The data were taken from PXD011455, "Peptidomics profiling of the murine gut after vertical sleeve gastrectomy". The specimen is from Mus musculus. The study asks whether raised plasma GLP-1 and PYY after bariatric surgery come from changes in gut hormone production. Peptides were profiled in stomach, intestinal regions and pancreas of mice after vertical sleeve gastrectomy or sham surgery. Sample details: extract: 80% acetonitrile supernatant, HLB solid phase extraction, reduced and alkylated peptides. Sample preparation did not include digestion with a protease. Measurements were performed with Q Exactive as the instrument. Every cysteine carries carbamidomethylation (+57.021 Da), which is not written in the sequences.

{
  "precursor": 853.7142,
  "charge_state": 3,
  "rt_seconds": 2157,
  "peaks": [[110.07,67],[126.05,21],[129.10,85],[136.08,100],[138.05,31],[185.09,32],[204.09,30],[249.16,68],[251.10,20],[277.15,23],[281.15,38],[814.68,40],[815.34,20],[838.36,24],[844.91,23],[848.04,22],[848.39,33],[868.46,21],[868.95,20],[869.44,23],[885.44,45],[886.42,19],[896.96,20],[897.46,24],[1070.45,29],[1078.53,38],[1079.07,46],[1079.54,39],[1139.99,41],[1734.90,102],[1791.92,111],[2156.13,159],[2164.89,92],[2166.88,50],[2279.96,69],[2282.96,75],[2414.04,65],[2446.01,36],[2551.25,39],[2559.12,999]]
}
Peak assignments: 281.15 y2 +YV; 885.44 y7; 2282.96 y20; 2446.01 y21 +Y; 277.15 b2 +IY; 1139.99 b20(2+); 249.16 a2; 848.04 prec-17(3+); 110.07 imm(H); 136.08 imm(Y)
What it could be:
- IYDGGARTEDDEQSHPTKYDYV (0.60)